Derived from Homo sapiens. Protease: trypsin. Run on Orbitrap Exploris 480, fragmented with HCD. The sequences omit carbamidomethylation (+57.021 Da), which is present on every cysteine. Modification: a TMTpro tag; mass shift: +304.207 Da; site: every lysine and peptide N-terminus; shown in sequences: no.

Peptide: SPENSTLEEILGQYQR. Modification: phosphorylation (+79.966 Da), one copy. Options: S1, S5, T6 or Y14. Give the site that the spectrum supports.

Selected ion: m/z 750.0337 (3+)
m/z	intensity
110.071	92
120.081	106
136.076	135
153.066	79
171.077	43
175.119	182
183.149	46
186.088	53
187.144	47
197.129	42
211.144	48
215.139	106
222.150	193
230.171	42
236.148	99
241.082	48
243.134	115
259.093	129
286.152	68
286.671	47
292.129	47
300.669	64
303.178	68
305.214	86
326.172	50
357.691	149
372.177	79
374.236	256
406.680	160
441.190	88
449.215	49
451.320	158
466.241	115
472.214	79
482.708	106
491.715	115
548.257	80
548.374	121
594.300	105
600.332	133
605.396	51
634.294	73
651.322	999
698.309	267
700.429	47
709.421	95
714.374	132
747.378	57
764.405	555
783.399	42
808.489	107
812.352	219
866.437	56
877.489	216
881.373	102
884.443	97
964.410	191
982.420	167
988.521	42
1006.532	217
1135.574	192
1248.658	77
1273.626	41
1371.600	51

The modification is placed on S1, which gives S[+79.9663]PENSTLEEILGQYQR. S1, not S5, is consistent with b1+ at 472.214, b3+ at 698.309 and b4+ at 812.352. b1+ at 472.214, b3+ at 698.309 and b4+ at 812.352 will fit S1 but will not fit T6. y5+ at 651.322, b3+ at 698.309 and y6+ at 764.405 can be explained by S1 but not by Y14.

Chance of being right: 99%
Fragment matches:
y5+: 651.322
y6+: 764.405
b3+: 698.309
b4+: 812.352
y8+: 1006.532
y7+: 877.489
y9+: 1135.574
y1+: 175.119
b6-H2O+: 982.420
imm Y: 136.076
b3-H3PO4+: 600.332
b4-H3PO4+: 714.374
int(EE): 259.093
int(LE): 243.134
y3+: 466.241
int(TL): 215.139
y4+: 594.300
b5-H2O+: 881.373
whole tag: 305.214
b1+: 472.214
int(LEE): 372.177
y10+: 1248.658
y5-NH3+: 634.294
y2+: 303.178
y2-NH3+: 286.152
y6-NH3+: 747.378
int(GQ): 186.088
b9+: 1371.600
y3-NH3+: 449.215
int(EE-H2O): 241.082
int(TL-CO): 187.144
int(QY): 292.129
int(TL-H2O): 197.129
y8-H2O+: 988.521
b9-H3PO4+: 1273.626